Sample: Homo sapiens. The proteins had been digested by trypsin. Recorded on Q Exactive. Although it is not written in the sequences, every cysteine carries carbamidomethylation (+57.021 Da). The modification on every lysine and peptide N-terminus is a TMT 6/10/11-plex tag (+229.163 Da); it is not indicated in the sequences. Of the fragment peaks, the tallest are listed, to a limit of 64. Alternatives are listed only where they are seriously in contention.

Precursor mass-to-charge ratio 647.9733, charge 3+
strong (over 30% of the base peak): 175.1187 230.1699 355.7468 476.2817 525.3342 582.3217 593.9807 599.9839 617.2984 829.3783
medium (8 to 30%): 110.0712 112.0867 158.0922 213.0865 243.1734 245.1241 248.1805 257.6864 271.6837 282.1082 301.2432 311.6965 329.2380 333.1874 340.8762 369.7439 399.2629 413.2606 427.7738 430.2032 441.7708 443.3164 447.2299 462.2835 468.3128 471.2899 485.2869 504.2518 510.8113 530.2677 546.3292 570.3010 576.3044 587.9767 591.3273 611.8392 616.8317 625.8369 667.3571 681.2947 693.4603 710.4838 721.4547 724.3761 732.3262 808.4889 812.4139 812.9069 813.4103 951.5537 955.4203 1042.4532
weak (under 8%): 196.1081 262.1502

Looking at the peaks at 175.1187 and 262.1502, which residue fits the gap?
Observed difference: 87.0315. Matching residue: serine (S). Residue mass: 87.0320.

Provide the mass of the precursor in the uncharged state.
The m/z less the proton mass (1.00728), all multiplied by 3, is 1940.898 Da.

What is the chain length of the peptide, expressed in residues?
16 residues in total.

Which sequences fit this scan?
1. VRGPVSGS(+79.97)PDSM(+15.99)NASR | 95%
2. VRGPVSGSPDS(+79.97)M(+15.99)NASR | 5%
Localization is not certain.

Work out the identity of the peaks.
476.2817 b8-H3PO4^2
525.3342 b3-NH3
617.2984 y6-CH4SO
582.3217 b10-H3PO4^2
829.3783 y8-CH4SO
175.1187 y1
230.1699 tag ion
625.8369 b11-H3PO4^2
721.4547 b5-NH3
732.3262 y7-CH4SO
158.0922 y1-NH3
413.2606 b6^2
441.7708 b7^2
447.2299 y4
243.1734 b2^2
530.2677 y5-CH4SO
245.1241 y2-NH3
301.2432 a1
311.6965 b4-NH3^2
112.0867 imm R-NH3
329.2380 b1
951.5537 b8-H3PO4
369.7439 b5^2
468.3128 b2-NH3
808.4889 b6-NH3
333.1874 y3
430.2032 y4-NH3
271.6837 b3^2
681.2947 y6
262.1502 y2

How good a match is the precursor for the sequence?
Theoretical m/z = 647.9732, thus error = +0.1 ppm.

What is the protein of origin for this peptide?
Inhibitor of nuclear factor kappa-B kinase subunit beta (IKBKB, O14920), residues 665 to 680.

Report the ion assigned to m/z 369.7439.
At m/z 369.7439 the ion is b5^2, which denotes the first 5 residues (VRGPV), charge 2+.

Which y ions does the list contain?
y1, y2, y3, y4 and y6.